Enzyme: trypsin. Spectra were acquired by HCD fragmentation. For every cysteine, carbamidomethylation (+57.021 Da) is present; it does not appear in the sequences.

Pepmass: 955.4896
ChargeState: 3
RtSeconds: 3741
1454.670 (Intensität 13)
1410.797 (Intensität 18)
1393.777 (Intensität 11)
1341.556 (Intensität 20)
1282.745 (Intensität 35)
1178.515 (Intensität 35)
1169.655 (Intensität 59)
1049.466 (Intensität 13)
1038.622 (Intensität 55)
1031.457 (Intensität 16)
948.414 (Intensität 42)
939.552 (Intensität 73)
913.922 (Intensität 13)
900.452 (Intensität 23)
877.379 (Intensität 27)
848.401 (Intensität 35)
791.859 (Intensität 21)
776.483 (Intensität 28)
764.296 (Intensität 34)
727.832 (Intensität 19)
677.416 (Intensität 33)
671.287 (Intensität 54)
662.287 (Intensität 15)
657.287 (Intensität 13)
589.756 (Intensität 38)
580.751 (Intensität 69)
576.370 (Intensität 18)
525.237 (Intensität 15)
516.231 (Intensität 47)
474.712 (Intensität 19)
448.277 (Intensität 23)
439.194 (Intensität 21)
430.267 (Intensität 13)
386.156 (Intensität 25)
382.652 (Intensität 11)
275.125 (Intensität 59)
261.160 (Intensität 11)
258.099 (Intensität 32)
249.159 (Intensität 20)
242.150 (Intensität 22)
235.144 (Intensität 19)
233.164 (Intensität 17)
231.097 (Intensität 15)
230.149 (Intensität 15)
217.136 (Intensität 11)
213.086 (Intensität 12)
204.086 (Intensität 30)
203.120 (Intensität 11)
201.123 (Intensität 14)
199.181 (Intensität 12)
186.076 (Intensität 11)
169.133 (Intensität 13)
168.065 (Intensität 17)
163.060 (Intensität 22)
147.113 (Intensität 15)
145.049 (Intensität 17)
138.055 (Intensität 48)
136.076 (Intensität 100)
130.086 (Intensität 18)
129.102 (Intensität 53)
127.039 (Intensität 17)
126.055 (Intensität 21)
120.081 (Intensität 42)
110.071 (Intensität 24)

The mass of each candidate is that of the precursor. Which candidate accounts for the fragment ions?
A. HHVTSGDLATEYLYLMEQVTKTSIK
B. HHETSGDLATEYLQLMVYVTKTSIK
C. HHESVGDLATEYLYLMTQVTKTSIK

B; HHETSGDLATEYLQLMVYVTKTSIK.

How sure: secure
Fragment matches:
110.071,imm H
129.102,y(1)-H2O
130.086,y(1)-NH3
136.076,imm Y
147.113,y(1)
201.123,internal VT
213.086,internal ET-H2O
230.149,internal TK
231.097,internal ET
242.150,internal LQ
275.125,b(2)
382.652,b(7)^2
386.156,b(3)-H2O
430.267,y(4)-H2O
439.194,b(8)^2
448.277,y(4)
474.712,b(9)^2
516.231,b(10)-H2O^2
525.237,b(10)^2
576.370,y(5)
580.751,b(11)-H2O^2
589.756,b(11)^2
662.287,b(12)-H2O^2
671.287,b(12)^2
677.416,y(6)
727.832,b(13)^2
764.296,b(7)
776.483,y(7)
791.859,b(14)^2
848.401,b(15)^2
877.379,b(8)
913.922,b(16)^2
939.552,y(8)
948.414,b(9)
1031.457,b(10)-H2O
1038.622,y(9)
1049.466,b(10)
1169.655,y(10)
1178.515,b(11)
1282.745,y(11)
1393.777,y(12)-NH3
1410.797,y(12)